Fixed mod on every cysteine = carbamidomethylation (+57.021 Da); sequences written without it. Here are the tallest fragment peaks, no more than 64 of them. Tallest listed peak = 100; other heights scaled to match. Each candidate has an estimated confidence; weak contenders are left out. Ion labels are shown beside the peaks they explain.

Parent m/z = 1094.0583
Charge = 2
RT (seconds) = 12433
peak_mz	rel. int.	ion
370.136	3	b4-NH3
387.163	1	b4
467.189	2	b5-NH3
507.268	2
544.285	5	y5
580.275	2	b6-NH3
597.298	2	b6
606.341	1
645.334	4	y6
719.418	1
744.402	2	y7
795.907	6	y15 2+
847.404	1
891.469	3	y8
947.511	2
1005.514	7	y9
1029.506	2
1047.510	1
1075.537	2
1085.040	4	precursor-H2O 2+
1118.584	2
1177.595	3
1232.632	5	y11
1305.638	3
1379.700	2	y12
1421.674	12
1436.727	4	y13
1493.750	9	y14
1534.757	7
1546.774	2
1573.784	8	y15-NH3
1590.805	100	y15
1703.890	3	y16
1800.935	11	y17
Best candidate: QSGNPLPGGFNLNFVTPSGQR
ID confidence: 99%
Modified residues: none | Formula: C96H147N29O30 | Backbone bonds with an ion: 12 of 20 | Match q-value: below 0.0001 | Residues whose order the peaks leave open: Q1-N4, N11-L12, P17-R21

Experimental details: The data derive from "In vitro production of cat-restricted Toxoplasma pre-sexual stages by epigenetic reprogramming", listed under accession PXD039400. The study covers Homo sapiens and Toxoplasma gondii RH. The sample: strain: RH AP2XII-1 mAID / AP2XI-2 mAID; material: infected human foreskin fibroblast cells; genotype: AP2XII-1 and AP2XI-2 conditional double knockdown (auxin-inducible degron); treatment: indole-3-acetic acid (AP2 depletion); time: 48 h; medium: DMEM with 10% fetal bovine serum. Peptides were generated by digestion with trypsin. Measurements were performed with Q Exactive HF as the instrument.